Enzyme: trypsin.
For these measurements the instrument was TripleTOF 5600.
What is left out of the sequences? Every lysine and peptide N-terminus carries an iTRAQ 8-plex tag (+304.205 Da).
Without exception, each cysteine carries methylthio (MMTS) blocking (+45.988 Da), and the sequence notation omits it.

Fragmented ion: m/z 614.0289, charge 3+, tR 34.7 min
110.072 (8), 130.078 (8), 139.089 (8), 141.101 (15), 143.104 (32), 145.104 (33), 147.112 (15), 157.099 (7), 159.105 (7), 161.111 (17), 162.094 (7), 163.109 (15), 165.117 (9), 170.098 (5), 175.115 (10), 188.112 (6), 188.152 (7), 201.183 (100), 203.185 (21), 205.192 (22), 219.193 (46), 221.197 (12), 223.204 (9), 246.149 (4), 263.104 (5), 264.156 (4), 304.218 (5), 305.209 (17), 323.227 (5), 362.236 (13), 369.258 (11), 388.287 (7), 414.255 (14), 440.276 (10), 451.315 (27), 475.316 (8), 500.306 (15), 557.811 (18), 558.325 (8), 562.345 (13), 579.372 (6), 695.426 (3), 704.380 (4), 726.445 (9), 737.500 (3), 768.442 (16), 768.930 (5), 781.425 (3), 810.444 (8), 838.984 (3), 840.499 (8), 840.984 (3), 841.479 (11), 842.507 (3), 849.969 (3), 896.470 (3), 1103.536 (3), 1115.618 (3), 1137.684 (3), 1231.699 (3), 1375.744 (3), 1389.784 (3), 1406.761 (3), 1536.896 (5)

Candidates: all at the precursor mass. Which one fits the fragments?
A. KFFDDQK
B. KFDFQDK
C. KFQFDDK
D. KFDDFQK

It is D, KFDDFQK. Matching the b and y ions to the spectrum gives 5 for A, 6 for B, 4 for C and 9 for D.

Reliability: 95%
What each peak is: {"whole tag": 305.209, "b1 2+": 369.258, "y1": 451.315, "b3 2+": 500.306, "b4 2+": 557.811, "y2-NH3": 562.345, "y2": 579.372, "y3": 726.445, "b1": 737.500, "y4": 841.479, "b6": 1389.784}